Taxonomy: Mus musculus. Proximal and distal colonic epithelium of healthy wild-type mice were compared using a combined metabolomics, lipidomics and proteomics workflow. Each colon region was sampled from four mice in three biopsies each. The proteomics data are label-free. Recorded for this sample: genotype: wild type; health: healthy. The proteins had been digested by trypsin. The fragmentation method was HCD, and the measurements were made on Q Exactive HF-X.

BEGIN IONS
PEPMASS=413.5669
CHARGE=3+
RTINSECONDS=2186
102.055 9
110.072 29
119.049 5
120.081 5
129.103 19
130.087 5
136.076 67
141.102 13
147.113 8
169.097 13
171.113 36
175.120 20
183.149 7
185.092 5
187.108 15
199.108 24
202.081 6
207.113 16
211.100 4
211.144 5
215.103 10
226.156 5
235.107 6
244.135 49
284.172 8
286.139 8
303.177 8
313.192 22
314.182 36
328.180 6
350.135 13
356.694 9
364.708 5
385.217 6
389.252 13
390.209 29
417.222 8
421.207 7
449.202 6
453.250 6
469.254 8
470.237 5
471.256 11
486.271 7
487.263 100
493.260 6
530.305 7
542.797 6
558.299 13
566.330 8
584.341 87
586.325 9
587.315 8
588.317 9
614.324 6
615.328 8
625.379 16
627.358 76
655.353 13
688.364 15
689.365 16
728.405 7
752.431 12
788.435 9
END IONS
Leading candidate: KPSASLPAPSGAR [confident, 99%]
Mods: none | Monoisotopic mass: 1237.6779 Da | Precursor error: +0.8 ppm | Intensity explained: 37% | Cleavages seen: 8 of 12 | Protein: Echinoderm microtubule-associated protein-like 1 (Eml1, Q05BC3) | Location: 106-118 | Organism: Mus musculus | Measured neutral mass: 1237.679 Da
Fragment ions: y1 (175.120); y3 (303.177); y4 (390.209); y5 (487.263); y5²⁺ (244.135); y6 (558.299); y7 (655.353); y7²⁺ (328.180); b2 (226.156); b5 (471.256); b6 (584.341); b8 (752.431); y5-H2O (469.254); y5-NH3 (470.237); b5-H2O (453.250); b6-H2O (566.330)
Likely co-fragmented peptide: YADVVTTTTHK, 3+, precursor 412.55. Ions: y1 (147.113); b2 (235.107); y2 (284.172); b3 (350.135); y3 (385.217); b4 (449.202); y4 (486.271); y5 (587.315); y6 (688.364)